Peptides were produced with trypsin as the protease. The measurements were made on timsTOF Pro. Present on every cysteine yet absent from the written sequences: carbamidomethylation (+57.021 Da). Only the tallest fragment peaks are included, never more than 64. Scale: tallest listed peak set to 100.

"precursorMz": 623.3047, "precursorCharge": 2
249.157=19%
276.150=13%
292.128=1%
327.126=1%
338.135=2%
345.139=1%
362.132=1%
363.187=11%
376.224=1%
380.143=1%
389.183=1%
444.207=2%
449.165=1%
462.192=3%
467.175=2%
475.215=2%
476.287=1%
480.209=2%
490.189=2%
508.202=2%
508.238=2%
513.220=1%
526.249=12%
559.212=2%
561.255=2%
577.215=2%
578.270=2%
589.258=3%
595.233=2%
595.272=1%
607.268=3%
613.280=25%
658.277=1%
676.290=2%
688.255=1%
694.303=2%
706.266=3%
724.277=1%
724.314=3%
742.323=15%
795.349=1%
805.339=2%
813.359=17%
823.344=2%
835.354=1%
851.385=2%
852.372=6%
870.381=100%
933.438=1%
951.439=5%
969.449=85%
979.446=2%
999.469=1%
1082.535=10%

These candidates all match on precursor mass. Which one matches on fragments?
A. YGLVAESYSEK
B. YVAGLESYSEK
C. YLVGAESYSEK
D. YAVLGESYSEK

Which one? C, YLVGAESYSEK. Looking at matched b and y ions, we get 6 for A, 5 for B, 9 for C and 5 for D.

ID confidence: firm
Peak assignments:
249.16	a2
338.14	int SYS
345.14	int GAES
362.13	int ESY-H2O
363.19	y3
376.22	b3
380.14	int ESY
467.18	int ESYS
508.24	y4-H2O
526.25	y4
595.27	y5-H2O
613.28	y5
724.31	y6-H2O
742.32	y6
795.35	y7-H2O
813.36	y7
852.37	y8-H2O
870.38	y8
951.44	y9-H2O
969.45	y9
1082.54	y10